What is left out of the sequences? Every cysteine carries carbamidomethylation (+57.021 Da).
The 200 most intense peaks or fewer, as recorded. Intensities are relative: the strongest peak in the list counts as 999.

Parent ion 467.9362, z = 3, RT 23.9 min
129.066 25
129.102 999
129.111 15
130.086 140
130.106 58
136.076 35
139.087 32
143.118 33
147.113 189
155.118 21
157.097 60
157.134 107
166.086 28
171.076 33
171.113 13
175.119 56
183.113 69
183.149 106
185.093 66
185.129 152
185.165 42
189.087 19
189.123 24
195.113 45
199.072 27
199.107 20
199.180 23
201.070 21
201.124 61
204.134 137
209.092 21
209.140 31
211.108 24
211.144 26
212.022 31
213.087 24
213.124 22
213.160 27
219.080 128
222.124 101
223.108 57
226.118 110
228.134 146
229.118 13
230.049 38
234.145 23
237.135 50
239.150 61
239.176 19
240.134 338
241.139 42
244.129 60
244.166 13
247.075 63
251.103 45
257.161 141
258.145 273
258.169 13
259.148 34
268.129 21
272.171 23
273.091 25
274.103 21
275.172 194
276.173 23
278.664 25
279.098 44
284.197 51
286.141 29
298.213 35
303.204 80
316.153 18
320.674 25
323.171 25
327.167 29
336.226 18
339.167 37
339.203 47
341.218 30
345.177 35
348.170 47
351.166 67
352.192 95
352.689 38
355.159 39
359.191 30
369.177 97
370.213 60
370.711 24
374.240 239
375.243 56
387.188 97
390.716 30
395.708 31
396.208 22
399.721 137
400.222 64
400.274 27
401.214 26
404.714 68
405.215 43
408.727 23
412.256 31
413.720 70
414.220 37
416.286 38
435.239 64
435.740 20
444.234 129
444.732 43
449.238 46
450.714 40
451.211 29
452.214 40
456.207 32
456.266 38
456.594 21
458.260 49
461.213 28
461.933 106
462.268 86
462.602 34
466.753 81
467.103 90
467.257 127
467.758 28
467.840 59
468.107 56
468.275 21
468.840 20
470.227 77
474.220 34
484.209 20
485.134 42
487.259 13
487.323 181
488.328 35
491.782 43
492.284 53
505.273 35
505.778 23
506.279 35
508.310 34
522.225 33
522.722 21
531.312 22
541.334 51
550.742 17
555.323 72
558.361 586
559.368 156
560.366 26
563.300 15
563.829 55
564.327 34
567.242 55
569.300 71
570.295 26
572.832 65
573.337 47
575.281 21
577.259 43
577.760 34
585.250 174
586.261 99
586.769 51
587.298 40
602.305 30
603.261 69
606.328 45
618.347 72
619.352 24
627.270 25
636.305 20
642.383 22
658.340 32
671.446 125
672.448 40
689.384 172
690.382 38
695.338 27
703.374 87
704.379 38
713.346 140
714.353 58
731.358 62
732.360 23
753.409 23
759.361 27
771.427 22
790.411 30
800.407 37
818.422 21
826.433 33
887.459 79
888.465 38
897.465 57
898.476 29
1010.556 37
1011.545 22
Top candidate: EKETDKIAIVQK (0.99)
Elemental formula: C61H108N16O21 | Monoisotopic mass: 1400.7875 Da | Error: -0.5 ppm | Intensity explained: 52% | Backbone bonds with an ion: 9 of 11 | Organism: Homo sapiens | Order not fixed by the main ion series: E1-K2, T4-D5
Ion assignments: 129.102 y(1)-H2O, 130.086 y(1)-NH3, 130.106 y(1)-H2O isotope, 147.113 y(1), 157.134 int. IA-CO, 185.093 b(3)-H2O 2+, 185.129 int. IA, 185.165 int. IV-CO, 213.160 int. IV, 228.134 int. VQ, 240.134 b(2)-H2O, 241.139 b(2)-H2O isotope, 244.129 int. DK, 244.166 y(4) 2+, 257.161 y(2)-H2O, 258.145 b(2), 259.148 b(2) isotope, 275.172 y(2), 276.173 y(2) isotope, 284.197 int. AIV, 298.213 int. IAI, 327.167 int. TDK-H2O, 336.226 y(6) 2+, 341.218 int. IVQ, 345.177 int. TDK, 359.191 a(3), 369.177 b(3)-H2O, 374.240 y(3), 375.243 y(3) isotope, 387.188 b(3), 400.274 y(7) 2+, 412.256 int. AIVQ, 413.720 b(7)-H2O 2+, 414.220 b(7)-H2O 2+ isotope, 449.238 b(8)-H2O 2+, 458.260 int. TDKI, 461.933 precursor-H2O 3+, 462.268 precursor-H2O 3+ isotope, 462.602 precursor-H2O 3+ 2nd isotope, 470.227 b(4)-H2O, 474.220 int. KETD, 487.323 y(4), 488.328 y(4) isotope, 508.310 y(9) 2+, 541.334 y(5)-NH3, 558.361 y(5), 559.368 y(5) isotope, 560.366 y(5) 2nd isotope, 563.829 y(10)-H2O 2+, 564.327 y(10)-H2O 2+ isotope, 572.832 y(10) 2+, 573.337 y(10) 2+ isotope, 585.250 b(5)-H2O, 603.261 b(5), 671.446 y(6), 672.448 y(6) isotope, 713.346 b(6)-H2O, 714.353 b(6)-H2O isotope, 731.358 b(6), 732.360 b(6) isotope, 826.433 b(7)-H2O, 897.465 b(8)-H2O, 1010.556 b(9)-H2O, 1011.545 b(9)-NH3

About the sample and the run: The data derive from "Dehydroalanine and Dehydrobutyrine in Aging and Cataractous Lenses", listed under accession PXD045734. The sample analysed here came from Homo sapiens. Proteins were subjected to digestion with trypsin. Recorded with HCD fragmentation (instrument: Q Exactive).